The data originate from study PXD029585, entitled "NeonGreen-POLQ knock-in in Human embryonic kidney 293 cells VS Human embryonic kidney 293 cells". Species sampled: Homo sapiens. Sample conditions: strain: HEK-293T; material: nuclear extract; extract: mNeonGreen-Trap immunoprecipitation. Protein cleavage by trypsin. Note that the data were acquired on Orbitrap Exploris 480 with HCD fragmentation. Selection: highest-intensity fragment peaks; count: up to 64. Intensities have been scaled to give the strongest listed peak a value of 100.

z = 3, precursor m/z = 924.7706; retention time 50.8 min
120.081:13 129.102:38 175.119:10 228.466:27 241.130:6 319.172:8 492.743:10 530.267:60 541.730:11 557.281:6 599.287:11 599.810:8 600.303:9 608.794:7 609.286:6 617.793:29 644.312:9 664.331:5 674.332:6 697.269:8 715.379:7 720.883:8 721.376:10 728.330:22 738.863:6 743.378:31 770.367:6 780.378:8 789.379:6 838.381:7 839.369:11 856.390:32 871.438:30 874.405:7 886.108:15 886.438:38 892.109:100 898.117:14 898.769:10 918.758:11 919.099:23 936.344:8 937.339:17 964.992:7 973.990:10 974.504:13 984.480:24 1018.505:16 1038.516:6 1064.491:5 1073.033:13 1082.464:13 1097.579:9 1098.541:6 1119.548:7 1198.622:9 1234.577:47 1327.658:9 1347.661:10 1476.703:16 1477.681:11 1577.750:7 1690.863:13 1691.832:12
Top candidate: APQTFKM[Oxidation]DDLLAEM[Oxidation]QQIEQSNFR
Assignment confidence: 50%
Other possibilities: APQTFKM[Oxidation]DDLALEM[Oxidation]QQIEQSNFR, 10%
Precursor neutral mass: 2771.290 Da
Interpreted peaks for the leading candidate: 120.081 immonium F, 175.119 y1, 674.332 b12²⁺, 738.863 b13²⁺, 918.758 prec-H2O³⁺, 919.099 prec-NH3³⁺, 1347.661 b12, 1476.703 b13